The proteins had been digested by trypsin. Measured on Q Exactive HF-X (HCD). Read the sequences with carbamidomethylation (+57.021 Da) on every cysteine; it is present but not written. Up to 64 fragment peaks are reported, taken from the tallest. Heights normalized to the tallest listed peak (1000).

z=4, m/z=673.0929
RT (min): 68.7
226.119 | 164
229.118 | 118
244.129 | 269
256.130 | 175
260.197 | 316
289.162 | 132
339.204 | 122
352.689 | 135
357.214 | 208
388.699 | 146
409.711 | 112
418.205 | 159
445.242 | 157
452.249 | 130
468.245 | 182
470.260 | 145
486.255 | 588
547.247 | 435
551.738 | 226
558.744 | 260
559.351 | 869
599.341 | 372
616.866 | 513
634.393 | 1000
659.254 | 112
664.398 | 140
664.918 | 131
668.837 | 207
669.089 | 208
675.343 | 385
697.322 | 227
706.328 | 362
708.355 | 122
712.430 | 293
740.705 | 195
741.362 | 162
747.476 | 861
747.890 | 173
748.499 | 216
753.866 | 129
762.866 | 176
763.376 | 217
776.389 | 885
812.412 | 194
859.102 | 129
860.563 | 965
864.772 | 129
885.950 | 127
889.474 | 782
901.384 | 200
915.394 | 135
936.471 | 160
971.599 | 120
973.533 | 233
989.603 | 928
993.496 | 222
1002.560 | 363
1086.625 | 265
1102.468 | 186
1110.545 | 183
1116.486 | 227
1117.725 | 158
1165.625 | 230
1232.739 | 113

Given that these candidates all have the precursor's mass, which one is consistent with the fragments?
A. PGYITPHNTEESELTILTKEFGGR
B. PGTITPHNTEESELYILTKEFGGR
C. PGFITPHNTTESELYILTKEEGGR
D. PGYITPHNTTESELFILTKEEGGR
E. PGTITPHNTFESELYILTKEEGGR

Choice E (PGTITPHNTFESELYILTKEEGGR). The matched b and y ions number 2 for A, 14 for B, 15 for C, 10 for D and 25 for E.

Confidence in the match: near certain
Assignments: 256.130 = b3, 289.162 = y3, 352.689 = b7^2+, 388.699 = y7^2+, 409.711 = b8^2+, 418.205 = y4, 445.242 = y8^2+, 452.249 = b5-H2O, 470.260 = b5, 547.247 = y5, 668.837 = parent-NH3^4+, 669.089 = parent-NH3^4+ isotope, 675.343 = y6, 697.322 = b13-H2O^2+, 706.328 = b13^2+, 708.355 = y18^3+, 740.705 = y19^3+, 747.890 = y13^2+, 753.866 = b14-H2O^2+, 762.866 = b14^2+, 776.389 = y7, 812.412 = y14^2+, 864.772 = y23^3+, 885.950 = y15^2+, 889.474 = y8, 936.471 = y16^2+, 993.496 = y17^2+, 1002.560 = y9, 1110.545 = y19^2+, 1165.625 = y10